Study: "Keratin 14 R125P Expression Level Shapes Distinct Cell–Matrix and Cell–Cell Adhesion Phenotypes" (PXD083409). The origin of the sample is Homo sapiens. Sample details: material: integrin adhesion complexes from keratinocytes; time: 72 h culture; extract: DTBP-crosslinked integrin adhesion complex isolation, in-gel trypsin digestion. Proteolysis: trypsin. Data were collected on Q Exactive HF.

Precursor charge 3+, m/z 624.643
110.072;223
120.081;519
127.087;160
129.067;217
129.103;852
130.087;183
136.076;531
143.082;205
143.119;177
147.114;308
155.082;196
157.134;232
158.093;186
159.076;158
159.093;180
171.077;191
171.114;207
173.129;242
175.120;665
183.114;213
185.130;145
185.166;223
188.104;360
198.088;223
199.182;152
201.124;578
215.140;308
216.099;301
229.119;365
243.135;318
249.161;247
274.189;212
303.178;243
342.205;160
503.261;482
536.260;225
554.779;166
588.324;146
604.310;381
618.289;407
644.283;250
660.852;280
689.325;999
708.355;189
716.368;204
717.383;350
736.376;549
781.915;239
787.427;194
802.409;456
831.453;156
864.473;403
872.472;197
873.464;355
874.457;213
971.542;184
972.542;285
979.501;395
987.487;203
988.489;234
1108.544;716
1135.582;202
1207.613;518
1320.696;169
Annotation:
mz,ion
143.119,a1
158.093,y1-NH3
171.114,b1
175.120,y1
303.178,y2
503.261,y4
618.289,y5
644.283,b5
689.325,y6
802.409,y7
987.487,y9
988.489,y9 M+1
Match: (ac)-KQC(cam)ANLQNAIADAEQR
Est. probability: 70%
Lower-ranked matches: another sequence or form [30%]